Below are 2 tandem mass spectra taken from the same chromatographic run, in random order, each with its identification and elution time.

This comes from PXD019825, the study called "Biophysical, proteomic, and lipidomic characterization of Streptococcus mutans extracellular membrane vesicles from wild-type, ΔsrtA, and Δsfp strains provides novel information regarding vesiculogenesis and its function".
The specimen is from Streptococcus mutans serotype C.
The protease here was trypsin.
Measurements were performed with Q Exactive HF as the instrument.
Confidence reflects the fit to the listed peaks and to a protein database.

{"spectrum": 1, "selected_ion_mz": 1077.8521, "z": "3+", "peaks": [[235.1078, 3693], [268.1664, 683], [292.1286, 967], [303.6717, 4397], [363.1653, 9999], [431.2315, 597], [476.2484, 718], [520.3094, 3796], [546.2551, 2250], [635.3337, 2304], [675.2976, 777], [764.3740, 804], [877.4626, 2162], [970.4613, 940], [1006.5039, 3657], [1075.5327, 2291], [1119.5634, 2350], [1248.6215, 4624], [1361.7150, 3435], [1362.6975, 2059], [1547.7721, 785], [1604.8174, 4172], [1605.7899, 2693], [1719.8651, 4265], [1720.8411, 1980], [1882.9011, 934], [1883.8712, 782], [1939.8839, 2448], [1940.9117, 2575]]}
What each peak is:
- 520.3094: y5
- 635.3337: y6
- 764.3740: y7
- 877.4626: y8
- 1006.5039: y9
- 1248.6215: y11
- 1361.7150: y12
- 1547.7721: y13
- 1604.8174: y14
- 1719.8651: y15
- 1882.9011: y16
- 970.4613: y17(2+)
- 1075.5327: y19(2+)
- 235.1078: b2
- 363.1653: b3
- 476.2484: b4
- 546.2551: b5-NH3
- 268.1664: int PIG
- 292.1286: int YQ
Putative peptide: AYQISQFDEPIGYN(+0.98)GWIEIELEDGSTKK
Probability correct: 0.90
RT (min): 113.9

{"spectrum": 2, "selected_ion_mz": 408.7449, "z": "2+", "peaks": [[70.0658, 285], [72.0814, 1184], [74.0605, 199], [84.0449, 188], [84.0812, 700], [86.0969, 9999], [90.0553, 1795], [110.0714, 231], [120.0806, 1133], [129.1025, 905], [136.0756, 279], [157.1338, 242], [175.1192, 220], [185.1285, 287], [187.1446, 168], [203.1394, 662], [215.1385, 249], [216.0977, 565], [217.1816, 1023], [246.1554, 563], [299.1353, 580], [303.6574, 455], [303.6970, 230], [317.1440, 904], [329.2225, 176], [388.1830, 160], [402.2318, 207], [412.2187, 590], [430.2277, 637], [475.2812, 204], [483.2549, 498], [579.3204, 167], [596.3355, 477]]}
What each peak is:
- 90.0553: y1
- 203.1394: y2
- 216.0977: b2
- 317.1440: b3
- 430.2277: b4
- 185.1285: y2-H2O
- 299.1353: b3-H2O
- 412.2187: b4-H2O
- 596.3355: b6-H2O
- 74.0605: a1
- 402.2318: a4
- 187.1446: int TI-CO
- 215.1385: int TI
- 86.0969: imm(L/I)
Putative peptide: TNTIIALA
Probability correct: 0.98
RT (min): 71.8